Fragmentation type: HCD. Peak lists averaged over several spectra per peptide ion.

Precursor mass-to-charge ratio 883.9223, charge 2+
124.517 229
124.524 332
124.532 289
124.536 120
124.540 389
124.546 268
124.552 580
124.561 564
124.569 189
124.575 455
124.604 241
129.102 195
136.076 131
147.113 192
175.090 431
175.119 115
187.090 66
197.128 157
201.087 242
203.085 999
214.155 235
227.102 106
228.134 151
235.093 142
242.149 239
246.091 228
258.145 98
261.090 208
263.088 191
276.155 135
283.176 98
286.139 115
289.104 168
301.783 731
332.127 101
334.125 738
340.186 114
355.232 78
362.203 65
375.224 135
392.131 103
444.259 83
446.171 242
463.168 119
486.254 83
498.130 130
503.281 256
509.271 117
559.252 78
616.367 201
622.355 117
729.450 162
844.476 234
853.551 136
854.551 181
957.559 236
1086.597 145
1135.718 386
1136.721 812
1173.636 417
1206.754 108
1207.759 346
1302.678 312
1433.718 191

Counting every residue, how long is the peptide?
A total of 15 residues.

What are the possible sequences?
1. MAMMESEIDLLQVEK (prob. 0.99)

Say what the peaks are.
ion	m/z
b2	203.085
b3	334.125
a2	175.090
y10	1173.636
y11	1302.678
y4	503.281
y8	957.559
y7	844.476
y5	616.367
y1-H2O	129.102
y1	147.113
y12	1433.718
y6	729.450
y9	1086.597
y3	375.224
y2	276.155
AMME internal	463.168
MME internal	392.131
y2-H2O	258.145
y4-NH3	486.254
LLQ internal	355.232

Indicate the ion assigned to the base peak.
The annotation at m/z 203.085 is b2, which stands for the first 2 residues (MA), charge 1+.